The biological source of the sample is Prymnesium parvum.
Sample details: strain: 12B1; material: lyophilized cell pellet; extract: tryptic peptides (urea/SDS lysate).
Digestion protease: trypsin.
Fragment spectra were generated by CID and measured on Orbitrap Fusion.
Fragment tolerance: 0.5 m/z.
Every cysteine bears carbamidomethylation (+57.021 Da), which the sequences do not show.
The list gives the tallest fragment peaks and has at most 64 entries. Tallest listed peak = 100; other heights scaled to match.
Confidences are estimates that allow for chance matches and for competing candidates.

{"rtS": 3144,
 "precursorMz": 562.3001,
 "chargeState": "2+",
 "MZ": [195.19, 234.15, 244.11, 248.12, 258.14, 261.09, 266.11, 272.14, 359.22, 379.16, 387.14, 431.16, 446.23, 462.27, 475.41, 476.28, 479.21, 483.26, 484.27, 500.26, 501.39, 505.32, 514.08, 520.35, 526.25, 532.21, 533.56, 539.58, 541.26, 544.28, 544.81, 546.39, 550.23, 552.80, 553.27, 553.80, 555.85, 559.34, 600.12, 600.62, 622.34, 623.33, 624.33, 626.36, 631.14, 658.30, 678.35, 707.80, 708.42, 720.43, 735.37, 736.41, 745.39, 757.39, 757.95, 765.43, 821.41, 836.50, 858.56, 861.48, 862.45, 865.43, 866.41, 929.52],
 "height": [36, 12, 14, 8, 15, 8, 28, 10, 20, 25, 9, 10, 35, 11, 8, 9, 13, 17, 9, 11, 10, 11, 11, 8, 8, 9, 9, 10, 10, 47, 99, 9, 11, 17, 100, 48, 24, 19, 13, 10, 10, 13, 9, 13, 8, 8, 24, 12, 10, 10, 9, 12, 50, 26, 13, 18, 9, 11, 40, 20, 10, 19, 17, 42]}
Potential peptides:
* GHALWISSPR [almost certain, 99%]
Modifications: none | Formula: C51H78N16O13 | Calculated mass: 1122.5934 Da | Mass error: -6.9 ppm | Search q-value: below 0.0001 | Measured neutral mass: 1122.586 Da | Residues the ladder does not order: G1-H2, P9-R10
Peak assignments: 272.14: y2 +PR, 359.22: y3 +S, 446.23: y4 +S, 559.34: y5 +I, 745.39: y6 +W, 858.56: y7 +L, 929.52: y8 +A, 195.19: b2 +GH, 266.11: b3 +A, 379.16: b4 +L, 678.35: b6 +WI, 765.43: b7 +S, 248.12: b3-H2O, 553.27: p-H2O++